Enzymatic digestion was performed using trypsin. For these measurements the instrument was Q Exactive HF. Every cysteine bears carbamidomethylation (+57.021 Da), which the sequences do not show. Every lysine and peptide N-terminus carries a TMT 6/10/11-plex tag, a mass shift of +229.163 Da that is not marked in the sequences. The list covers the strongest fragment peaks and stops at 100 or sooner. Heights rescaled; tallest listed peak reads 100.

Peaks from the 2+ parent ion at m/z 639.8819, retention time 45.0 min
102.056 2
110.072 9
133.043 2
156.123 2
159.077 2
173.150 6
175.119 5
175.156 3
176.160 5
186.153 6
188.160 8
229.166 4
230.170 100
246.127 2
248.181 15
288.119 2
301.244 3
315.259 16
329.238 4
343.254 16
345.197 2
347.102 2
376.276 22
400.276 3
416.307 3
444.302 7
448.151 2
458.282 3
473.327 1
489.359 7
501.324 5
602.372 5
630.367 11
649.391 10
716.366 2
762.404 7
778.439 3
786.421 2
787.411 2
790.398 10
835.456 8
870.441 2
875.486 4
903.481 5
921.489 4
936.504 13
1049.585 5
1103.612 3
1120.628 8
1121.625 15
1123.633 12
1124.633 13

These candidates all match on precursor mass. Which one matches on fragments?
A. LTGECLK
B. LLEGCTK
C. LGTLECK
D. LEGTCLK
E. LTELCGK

Result: A, LTGECLK.

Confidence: firm, 99%
Fragment annotation: 230.170 [whole tag] | 376.276 [y1] | 343.254 [b1] | 315.259 [a1] | 936.504 [y6] | 630.367 [b4] | 790.398 [b5] | 649.391 [y3] | 835.456 [y5] | 444.302 [b2] | 489.359 [y2] | 762.404 [a5] | 501.324 [b3] | 602.372 [a4] | 903.481 [b6] | 875.486 [a6] | 778.439 [y4] | 416.307 [a2] | 288.119 [int TGE] | 133.043 [C(cam) immonium] | 102.056 [E immonium] | 347.102 [int GEC] | 448.151 [int TGEC] | 473.327 [a3]